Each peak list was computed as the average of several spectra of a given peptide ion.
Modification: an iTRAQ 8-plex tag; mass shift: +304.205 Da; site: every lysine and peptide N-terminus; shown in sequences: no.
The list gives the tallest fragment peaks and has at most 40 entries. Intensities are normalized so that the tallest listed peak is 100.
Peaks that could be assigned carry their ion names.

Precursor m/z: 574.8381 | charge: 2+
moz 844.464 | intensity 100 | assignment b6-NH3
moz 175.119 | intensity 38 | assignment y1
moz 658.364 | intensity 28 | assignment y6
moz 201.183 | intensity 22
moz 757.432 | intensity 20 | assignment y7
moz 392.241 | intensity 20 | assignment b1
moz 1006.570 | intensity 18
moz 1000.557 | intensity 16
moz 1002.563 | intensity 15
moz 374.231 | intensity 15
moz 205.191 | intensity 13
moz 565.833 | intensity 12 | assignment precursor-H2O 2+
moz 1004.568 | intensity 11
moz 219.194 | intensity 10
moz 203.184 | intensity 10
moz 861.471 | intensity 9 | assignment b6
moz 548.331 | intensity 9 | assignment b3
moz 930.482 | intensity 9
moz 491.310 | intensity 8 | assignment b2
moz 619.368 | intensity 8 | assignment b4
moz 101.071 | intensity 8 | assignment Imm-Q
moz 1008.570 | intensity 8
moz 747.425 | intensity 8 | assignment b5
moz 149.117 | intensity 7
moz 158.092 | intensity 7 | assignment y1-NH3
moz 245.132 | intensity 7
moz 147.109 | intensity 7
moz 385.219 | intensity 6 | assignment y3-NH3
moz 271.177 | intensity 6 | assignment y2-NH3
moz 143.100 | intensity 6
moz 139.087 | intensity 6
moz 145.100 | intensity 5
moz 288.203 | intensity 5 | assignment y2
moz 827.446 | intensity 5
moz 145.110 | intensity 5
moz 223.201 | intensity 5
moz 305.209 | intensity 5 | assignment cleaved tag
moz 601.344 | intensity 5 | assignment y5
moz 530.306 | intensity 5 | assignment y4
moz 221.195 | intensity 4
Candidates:
* SVGAQNIR - very strong, 99%
Mods: only the fixed ones; Taxon: Escherichia coli

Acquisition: This sample is of Escherichia coli origin. Dissociation method: HCD.